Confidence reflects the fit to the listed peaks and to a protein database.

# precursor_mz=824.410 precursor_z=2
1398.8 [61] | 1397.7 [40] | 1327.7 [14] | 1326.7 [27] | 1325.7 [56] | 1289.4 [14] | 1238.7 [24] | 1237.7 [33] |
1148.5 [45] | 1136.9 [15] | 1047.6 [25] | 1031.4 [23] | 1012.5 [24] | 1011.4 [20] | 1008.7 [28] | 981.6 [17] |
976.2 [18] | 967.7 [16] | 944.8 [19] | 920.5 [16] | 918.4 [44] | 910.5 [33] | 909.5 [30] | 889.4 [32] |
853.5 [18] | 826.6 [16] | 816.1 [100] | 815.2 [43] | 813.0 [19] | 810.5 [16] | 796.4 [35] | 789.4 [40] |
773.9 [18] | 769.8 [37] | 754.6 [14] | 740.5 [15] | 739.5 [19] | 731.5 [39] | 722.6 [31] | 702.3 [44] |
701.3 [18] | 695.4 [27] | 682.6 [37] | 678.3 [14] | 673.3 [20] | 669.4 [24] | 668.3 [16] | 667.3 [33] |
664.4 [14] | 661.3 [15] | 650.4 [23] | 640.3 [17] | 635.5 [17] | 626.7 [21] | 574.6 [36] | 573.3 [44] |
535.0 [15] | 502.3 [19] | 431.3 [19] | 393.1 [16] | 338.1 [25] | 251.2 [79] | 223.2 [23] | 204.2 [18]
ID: HLC(cam)TQVIEISEYR (prob. 99%)
PTMs: carbamidomethylation on C3
Elemental formula: C71H114N20O23S
Calculated mass: 1646.8086 Da
Cleavages seen: 7 of 12
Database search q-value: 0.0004
Protein: Nucleolar protein 58 (NOP58, Q9Y2X3)
Protein positions: 256-268
Taxon: Homo sapiens
Measured neutral mass: 1646.805 Da
Peptide ends: one end was not made by the enzyme
Residues the ladder does not order: H1-L2, T4-Q5, I9-E11, Y12-R13
Fragment annotation:
| m/z | ion |
|---|---|
| 223.2 | a2+ |
| 251.2 | b2+ |
| 338.1 | y2+ |
| 640.3 | b5+ |
| 650.4 | y5-NH3+ |
| 667.3 | y5+ |
| 668.3 | y5+ iso1 |
| 739.5 | b6+ |
| 796.4 | y6+ |
| 815.2 | precursor-H2O++ |
| 909.5 | y7+ |
| 981.6 | b8+ |
| 1008.7 | y8+ |
| 1237.7 | y10+ |
| 1238.7 | y10+ iso1 |
| 1397.7 | y11+ |

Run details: Sample origin: Homo sapiens. Proteolysis: trypsin. The instrument was Orbitrap Fusion, and the fragmentation method was CID. Fragment tolerance: 0.5 m/z.